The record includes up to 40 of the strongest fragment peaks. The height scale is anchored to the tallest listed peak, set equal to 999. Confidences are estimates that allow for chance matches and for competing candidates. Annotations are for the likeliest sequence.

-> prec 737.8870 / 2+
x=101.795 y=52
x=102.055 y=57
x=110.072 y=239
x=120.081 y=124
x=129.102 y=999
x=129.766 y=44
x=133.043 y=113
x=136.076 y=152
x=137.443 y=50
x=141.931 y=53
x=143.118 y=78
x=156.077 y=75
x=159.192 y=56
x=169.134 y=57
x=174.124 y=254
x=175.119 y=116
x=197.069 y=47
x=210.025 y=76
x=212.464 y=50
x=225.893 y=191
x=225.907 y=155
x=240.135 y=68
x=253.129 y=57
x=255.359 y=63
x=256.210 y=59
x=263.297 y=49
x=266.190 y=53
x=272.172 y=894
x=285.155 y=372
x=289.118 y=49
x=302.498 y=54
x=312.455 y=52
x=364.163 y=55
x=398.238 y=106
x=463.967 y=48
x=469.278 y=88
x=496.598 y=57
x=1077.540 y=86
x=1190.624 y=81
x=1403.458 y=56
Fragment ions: y1 at 175.119; y2 at 272.172; y10 at 1077.540; y11 at 1190.624; b2 at 285.155; b3 at 398.238; b4 at 469.278; a1 at 129.102; imm Y at 136.076
Best candidate: (cam)-VQIALAQYSGDPR (confidence 0.40)

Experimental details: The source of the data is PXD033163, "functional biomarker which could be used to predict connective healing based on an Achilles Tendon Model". The biological material was derived from Homo sapiens. Conditions of this sample: material: Achilles tendon biopsy; clinical group: acute Achilles tendon rupture; method: C18 nanoLC, Q Exactive HF, data-dependent HCD. Digestion of the proteins employed trypsin. Tandem mass spectra were obtained by HCD.